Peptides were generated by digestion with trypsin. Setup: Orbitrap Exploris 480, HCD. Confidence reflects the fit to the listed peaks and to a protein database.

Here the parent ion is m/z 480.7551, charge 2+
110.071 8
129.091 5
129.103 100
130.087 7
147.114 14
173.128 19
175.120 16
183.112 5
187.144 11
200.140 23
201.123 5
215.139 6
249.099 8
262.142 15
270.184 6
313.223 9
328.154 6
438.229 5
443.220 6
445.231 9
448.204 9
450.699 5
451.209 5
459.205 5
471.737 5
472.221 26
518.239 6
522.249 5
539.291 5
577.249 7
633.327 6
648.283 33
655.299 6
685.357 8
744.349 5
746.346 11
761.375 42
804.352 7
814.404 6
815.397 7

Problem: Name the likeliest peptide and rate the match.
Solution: {"AKIAEADDK": 0.99}

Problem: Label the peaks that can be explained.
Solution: y1-H2O = 129.103 | y1-NH3 = 130.087 | y1 = 147.114 | b2-NH3 = 183.112 | b2 = 200.140 | y2 = 262.142 | b3 = 313.223 | y8^2 = 445.231 | y4 = 448.204 | y5 = 577.249 | y6 = 648.283 | y7-NH3 = 744.349 | y7 = 761.375 | b8 = 814.404

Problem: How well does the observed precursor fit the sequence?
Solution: Against the calculated m/z of 480.7535, the error is +3.4 ppm.

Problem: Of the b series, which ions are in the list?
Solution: b2, b3 and b8.